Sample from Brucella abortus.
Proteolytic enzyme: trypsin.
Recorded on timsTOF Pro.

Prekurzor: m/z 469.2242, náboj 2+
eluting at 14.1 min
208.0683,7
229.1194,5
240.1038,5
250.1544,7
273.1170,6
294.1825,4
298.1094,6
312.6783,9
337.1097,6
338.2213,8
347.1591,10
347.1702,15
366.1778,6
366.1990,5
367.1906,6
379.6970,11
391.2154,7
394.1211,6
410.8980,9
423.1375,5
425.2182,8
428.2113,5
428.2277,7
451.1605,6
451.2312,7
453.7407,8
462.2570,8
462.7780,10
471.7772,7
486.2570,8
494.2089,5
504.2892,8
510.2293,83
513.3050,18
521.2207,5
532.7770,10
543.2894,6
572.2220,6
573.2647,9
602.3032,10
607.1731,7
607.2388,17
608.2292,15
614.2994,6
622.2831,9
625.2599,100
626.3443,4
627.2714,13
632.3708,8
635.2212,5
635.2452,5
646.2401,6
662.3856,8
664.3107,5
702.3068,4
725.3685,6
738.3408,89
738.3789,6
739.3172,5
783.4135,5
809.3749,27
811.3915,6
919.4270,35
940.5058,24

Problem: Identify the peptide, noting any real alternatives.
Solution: QALDYGDR (confidence 99%)

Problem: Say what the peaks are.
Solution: 229.1194: int LD, 273.1170: y2-NH3, 347.1702: y3, 428.2113: b4, 510.2293: y4, 573.2647: b5-H2O, 607.2388: y5-H2O, 608.2292: y5-NH3, 625.2599: y5, 738.3408: y6, 809.3749: y7